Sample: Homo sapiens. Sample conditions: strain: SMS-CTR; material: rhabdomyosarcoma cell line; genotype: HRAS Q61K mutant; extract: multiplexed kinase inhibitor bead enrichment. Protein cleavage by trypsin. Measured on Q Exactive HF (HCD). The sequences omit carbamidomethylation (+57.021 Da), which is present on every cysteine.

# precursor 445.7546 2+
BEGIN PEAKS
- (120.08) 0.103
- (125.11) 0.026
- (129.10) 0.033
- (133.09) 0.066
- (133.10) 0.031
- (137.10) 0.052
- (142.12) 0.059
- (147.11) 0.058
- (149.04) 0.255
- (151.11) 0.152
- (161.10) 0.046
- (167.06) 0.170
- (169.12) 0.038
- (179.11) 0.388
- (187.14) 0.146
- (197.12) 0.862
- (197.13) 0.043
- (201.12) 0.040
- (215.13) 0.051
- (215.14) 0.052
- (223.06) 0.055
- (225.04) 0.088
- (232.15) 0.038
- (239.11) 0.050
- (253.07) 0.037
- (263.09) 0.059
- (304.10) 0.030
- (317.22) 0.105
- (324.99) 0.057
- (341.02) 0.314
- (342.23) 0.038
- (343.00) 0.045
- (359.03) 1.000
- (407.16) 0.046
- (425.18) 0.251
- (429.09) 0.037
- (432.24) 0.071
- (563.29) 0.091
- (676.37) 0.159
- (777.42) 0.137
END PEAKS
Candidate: LTLMDGLK (99%)
Modifications: none
Theoretical neutral mass: 889.4943 Da
Mass error: +0.4 ppm
Bonds covered: 6 of 7
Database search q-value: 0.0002
Measured neutral mass: 889.495 Da
Order not fixed by the main ion series: G6-L7
Fragment annotation:
BEGIN PEAKS
- (120.08) 0.103 unknown
- (125.11) 0.026 unknown
- (129.10) 0.033 y_1-H2O
- (133.09) 0.066 unknown
- (133.10) 0.031 unknown
- (137.10) 0.052 unknown
- (142.12) 0.059 unknown
- (147.11) 0.058 y_1
- (149.04) 0.255 unknown
- (151.11) 0.152 unknown
- (161.10) 0.046 unknown
- (167.06) 0.170 unknown
- (169.12) 0.038 unknown
- (179.11) 0.388 unknown
- (187.14) 0.146 a_2
- (197.12) 0.862 unknown
- (197.13) 0.043 b_2-H2O
- (201.12) 0.040 unknown
- (215.13) 0.051 unknown
- (215.14) 0.052 b_2
- (223.06) 0.055 unknown
- (225.04) 0.088 unknown
- (232.15) 0.038 unknown
- (239.11) 0.050 unknown
- (253.07) 0.037 unknown
- (263.09) 0.059 unknown
- (304.10) 0.030 unknown
- (317.22) 0.105 y_3
- (324.99) 0.057 unknown
- (341.02) 0.314 unknown
- (342.23) 0.038 unknown
- (343.00) 0.045 unknown
- (359.03) 1.000 unknown
- (407.16) 0.046 unknown
- (425.18) 0.251 unknown
- (429.09) 0.037 unknown
- (432.24) 0.071 y_4
- (563.29) 0.091 y_5
- (676.37) 0.159 y_6
- (777.42) 0.137 y_7
END PEAKS